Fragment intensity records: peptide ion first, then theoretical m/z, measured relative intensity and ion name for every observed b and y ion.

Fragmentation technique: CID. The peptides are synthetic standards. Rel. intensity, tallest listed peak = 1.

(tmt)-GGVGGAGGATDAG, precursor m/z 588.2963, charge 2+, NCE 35
262.103 [0.118] [y(3)] 363.151 [0.235] [y(4)] 434.188 [0.059] [y(5)] 443.282 [0.529] [b(3)] 491.210 [0.118] [y(6)] 500.303 [0.176] [b(4)]
548.231 [0.353] [y(7)] 557.324 [0.235] [b(5)] 619.268 [0.059] [y(8)] 628.362 [0.588] [b(6)] 676.290 [0.059] [y(9)] 685.383 [0.235] [b(7)]
733.311 [0.294] [y(10)] 742.405 [0.235] [b(8)] 813.442 [1.000] [b(9)] 914.489 [0.471] [b(10)] 1029.516 [0.529] [b(11)]

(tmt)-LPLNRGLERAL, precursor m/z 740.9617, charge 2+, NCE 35
301.187 [0.010] [y(5)++] 343.254 [0.480] [b(1)] 359.240 [0.300] [y(3)] 412.271 [0.020] [b(5)++] 440.307 [0.020] [b(2)] 488.283 [0.020] [y(4)]
497.324 [0.020] [b(7)++] 553.391 [0.070] [b(3)] 561.845 [0.170] [b(8)++] 569.838 [0.230] [y(10)++] 601.367 [0.060] [y(5)] 639.896 [1.000] [b(9)++]
658.388 [0.280] [y(6)] 667.434 [0.230] [b(4)] 675.414 [0.300] [b(10)++] 814.489 [0.070] [y(7)] 823.535 [0.130] [b(5)] 880.557 [0.020] [b(6)]
928.532 [0.030] [y(8)] 993.641 [0.030] [b(7)] 1122.683 [0.700] [b(8)] 1138.669 [0.280] [y(10)]

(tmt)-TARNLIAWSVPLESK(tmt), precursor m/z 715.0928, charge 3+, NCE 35
376.276 [0.080] [y(1)] 402.255 [0.170] [b(2)] 449.787 [0.030] [b(6)++] 451.281 [0.020] [y(6)++] 463.308 [0.170] [y(2)] 485.306 [0.060] [b(7)++]
578.345 [0.180] [b(8)++] 587.837 [0.010] [y(8)++] 592.350 [0.200] [y(3)] 621.861 [0.650] [b(9)++] 623.356 [0.090] [y(9)++] 671.396 [0.450] [b(10)++]
672.399 [0.410] [b(4)] 679.898 [0.020] [y(10)++] 705.434 [0.100] [y(4)] 719.922 [0.010] [b(11)++] 776.464 [0.040] [b(12)++] 785.483 [0.020] [b(5)]
802.487 [1.000] [y(5)] 840.985 [0.130] [b(13)++] 884.501 [0.040] [b(14)++] 898.567 [0.030] [b(6)] 901.556 [0.050] [y(6)] 907.030 [0.010] [y(14)++]
969.604 [0.050] [b(7)] 988.588 [0.050] [y(7)] 1155.684 [0.020] [b(8)] 1242.716 [0.030] [b(9)] 1245.704 [0.010] [y(9)] 1341.784 [0.140] [b(10)]

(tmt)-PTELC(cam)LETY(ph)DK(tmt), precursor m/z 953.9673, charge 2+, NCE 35
376.276 [1.000] [y(1)] 428.271 [0.120] [b(2)] 491.303 [0.130] [y(2)] 539.257 [0.120] [y(6)++] 557.313 [0.480] [b(3)] 619.272 [0.030] [y(7)++]
670.397 [0.370] [b(4)] 734.332 [0.150] [y(3)] 740.336 [0.020] [y(9)++] 790.859 [0.050] [y(10)++] 830.428 [0.470] [b(5)] 835.380 [0.400] [y(4)]
943.512 [0.130] [b(6)] 1072.555 [0.480] [b(7)] 1077.507 [0.180] [y(6)] 1173.602 [0.120] [b(8)] 1237.537 [0.100] [y(7)] 1350.621 [0.330] [y(8)]
1416.632 [0.080] [b(9)] 1479.664 [0.030] [y(9)] 1531.659 [0.740] [b(10)] 1580.712 [0.050] [y(10)]